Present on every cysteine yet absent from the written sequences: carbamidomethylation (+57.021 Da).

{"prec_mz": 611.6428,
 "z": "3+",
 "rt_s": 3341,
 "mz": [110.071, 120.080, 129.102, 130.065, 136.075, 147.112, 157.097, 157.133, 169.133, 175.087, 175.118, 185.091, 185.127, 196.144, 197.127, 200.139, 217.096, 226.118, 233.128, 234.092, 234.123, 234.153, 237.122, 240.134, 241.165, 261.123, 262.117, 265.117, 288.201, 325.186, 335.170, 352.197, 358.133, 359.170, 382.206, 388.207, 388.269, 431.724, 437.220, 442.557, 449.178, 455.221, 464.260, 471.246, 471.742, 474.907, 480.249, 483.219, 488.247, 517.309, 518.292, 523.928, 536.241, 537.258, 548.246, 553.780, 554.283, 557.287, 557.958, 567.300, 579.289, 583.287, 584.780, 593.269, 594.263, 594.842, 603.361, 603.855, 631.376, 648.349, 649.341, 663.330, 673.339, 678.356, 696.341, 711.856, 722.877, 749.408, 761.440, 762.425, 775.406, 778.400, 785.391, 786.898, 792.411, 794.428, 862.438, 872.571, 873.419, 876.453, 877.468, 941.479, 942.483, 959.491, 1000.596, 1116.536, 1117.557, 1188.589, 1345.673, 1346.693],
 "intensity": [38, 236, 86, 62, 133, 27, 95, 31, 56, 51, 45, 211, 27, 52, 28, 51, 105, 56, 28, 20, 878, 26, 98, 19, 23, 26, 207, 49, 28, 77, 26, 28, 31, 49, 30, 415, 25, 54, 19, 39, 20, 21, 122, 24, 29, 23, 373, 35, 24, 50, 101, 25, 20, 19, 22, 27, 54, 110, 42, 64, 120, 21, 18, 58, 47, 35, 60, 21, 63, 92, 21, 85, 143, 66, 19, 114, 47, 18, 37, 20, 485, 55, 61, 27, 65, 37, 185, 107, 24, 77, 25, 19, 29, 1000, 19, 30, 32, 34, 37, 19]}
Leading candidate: YPQVPDEKDLMTQLR
Confidence: good, 90%
PTMs: none; Formula: C80H129N21O26S; Monoisotopic mass: 1831.9138 Da; Error: -4.0 ppm; Intensity explained: 13%; Backbone bonds with an ion: 11 of 14; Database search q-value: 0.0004; Protein match: Leucine-rich repeat and calponin homology domain-containing protein 4 (LRCH4, O75427); Residues: 531-545; Protein's organism: Homo sapiens; Measured neutral mass: 1831.907 Da; Residues whose order the peaks leave open: P5-D6, E7-K8, T12-Q13
Fragment annotation: y1 at 175.118, y2 at 288.201, y4 at 517.309, y5 at 648.349, y6 at 761.440, y7 at 876.453, y9++ at 567.300, y11 at 1345.673, y11++ at 673.339, y12++ at 722.877, y13++ at 786.898, y14+++ at 557.287, b2 at 261.123, b4 at 488.247, y13-NH3++ at 778.400, b10-NH3++ at 584.780, a2 at 233.128, immonium Y at 136.075
Likely co-fragmented peptide: NFPSPVDAAFR (2+), giving b2 at 262.117, b3 at 359.170, y4 at 464.260, y5 at 579.289, y6 at 678.356, y7 at 775.406, y8 at 862.438, y9 at 959.491

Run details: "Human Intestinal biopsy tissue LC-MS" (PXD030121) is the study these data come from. The sample derives from Homo sapiens. Conditions of this sample: material: colon biopsy tissue; clinical group: severe ulcerative colitis; treatment: none (no infliximab history). Cleavage enzyme: trypsin. Fragmentation: HCD; instrument: Orbitrap Exploris 480.